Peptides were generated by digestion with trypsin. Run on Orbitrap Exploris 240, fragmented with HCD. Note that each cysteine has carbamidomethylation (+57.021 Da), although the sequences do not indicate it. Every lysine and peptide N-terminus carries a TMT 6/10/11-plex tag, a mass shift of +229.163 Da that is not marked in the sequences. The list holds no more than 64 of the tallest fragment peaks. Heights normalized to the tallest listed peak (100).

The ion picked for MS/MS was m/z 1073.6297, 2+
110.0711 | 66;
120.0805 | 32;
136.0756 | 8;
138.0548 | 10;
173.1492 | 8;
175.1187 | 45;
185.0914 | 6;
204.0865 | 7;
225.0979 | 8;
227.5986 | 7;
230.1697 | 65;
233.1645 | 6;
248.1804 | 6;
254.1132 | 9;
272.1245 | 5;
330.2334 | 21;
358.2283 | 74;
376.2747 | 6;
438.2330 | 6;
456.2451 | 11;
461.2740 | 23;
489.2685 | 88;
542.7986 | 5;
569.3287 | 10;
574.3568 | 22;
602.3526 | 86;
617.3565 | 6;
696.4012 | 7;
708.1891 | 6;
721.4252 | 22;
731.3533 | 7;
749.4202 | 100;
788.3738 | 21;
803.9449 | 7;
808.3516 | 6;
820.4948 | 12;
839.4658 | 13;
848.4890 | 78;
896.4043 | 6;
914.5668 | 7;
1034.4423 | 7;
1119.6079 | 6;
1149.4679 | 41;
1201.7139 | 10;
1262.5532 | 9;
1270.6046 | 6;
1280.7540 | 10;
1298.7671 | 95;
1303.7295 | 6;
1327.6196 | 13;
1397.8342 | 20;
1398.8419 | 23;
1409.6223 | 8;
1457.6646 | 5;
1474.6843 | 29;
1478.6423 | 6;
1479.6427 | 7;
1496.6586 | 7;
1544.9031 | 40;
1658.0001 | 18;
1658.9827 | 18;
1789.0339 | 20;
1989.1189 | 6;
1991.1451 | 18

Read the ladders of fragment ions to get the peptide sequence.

The precursor at m/z 1073.6297 with charge 2+ has a neutral mass of 2145.245 Da.

The y-ion series, read from the C-terminus, with a start of 19.018 (water plus a proton):
y1 175.1187: +156.1009 = R
y 617.3565: +442.2378 = residues left unassigned
y 914.5668: +297.2103 = residues left unassigned
y 1201.7139: +287.1471 = a gap, perhaps M + R
y 1298.7671: +97.0532 = P
y 1397.8342: +99.0671 = V
y 1544.9031: +147.0689 = F
y 1658.0001: +113.0970 = L/I
y 1789.0339: +131.0338 = M
From the last y ion up to MH+: 357.22 = Q with the terminal +229.16

b ladder (N-terminus first), start = proton (1.007):
b1 358.2283: +357.2210 = Q with the terminal +229.16
b2 489.2685: +131.0402 = M
b3 602.3526: +113.0841 = L/I
b4 749.4202: +147.0676 = F
b5 848.4890: +99.0688 = V
b 1119.6079: +271.1189 = a gap, perhaps D + R
b 1303.7295: +184.1216 = a gap, perhaps A + L/I

Across the two ladders, b 1119.6079 to the complement of y 1201.7139: 174.06 = maybe S + S
Across the two ladders, b 1119.6079 to the complement of y 914.5668: 113.08 = L/I
Across the two ladders, b 1303.7295 to the complement of y 914.5668: 71.04 = A
Across the two ladders, b 1303.7295 to the complement of y 617.3565: 226.17 = maybe L/I + L/I

Putting the steps together: QMLFVP{174.06}LA{226.17}{442.2378}R. This is not a full sequence. Any L could be I.

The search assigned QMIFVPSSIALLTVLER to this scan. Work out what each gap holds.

SS accounts for the 174.06 gap (calc. 174.064).
LL accounts for the 226.17 gap (calc. 226.168).
TVLE accounts for the 442.2378 gap (calc. 442.243).
The peptide's calculated mass is 2145.243 Da.

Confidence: confident, 99%
Interpreted peaks: 175.1187 (y1); 617.3565 (y5); 914.5668 (y8); 1201.7139 (y11); 1298.7671 (y12); 1397.8342 (y13); 1544.9031 (y14); 1658.0001 (y15); 1789.0339 (y16); 358.2283 (b1); 489.2685 (b2); 602.3526 (b3); 749.4202 (b4); 848.4890 (b5); 1119.6079 (b8); 1303.7295 (b10); 1280.7540 (y12-H2O); 820.4948 (y15-H2O^2+); 330.2334 (a1); 461.2740 (a2); 574.3568 (a3); 721.4252 (a4); 185.0914 (internal PS); 254.1132 (internal PSS-H2O); 272.1245 (internal PSS); 456.2451 (internal PSSIA); 569.3287 (internal PSSIAL); 120.0805 (immonium F); 230.1697 (whole tag); 1398.8419 (y13 isotope)